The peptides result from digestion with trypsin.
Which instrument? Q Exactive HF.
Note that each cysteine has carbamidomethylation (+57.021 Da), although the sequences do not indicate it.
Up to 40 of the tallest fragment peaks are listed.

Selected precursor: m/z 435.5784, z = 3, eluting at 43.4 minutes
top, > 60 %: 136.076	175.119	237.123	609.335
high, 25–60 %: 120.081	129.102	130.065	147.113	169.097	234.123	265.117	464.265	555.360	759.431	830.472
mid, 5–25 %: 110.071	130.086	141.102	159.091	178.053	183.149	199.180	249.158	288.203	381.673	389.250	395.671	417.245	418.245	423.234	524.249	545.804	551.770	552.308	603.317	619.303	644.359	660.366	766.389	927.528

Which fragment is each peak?
* 175.119 = y(1)+
* 288.203 = y(2)+
* 660.366 = y(5)+
* 759.431 = y(6)+
* 830.472 = y(7)+
* 927.528 = y(8)+
* 464.265 = y(8)++
* 265.117 = b(2)+
* 237.123 = a(2)+
* 136.076 = immonium Y

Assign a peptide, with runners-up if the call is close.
{"TYLPAVDEKLR": "high, 98%"}

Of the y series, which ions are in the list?
y1, y2, y5, y6, y7 and y8.

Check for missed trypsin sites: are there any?
n = 1; after K9.

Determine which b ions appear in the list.
b2.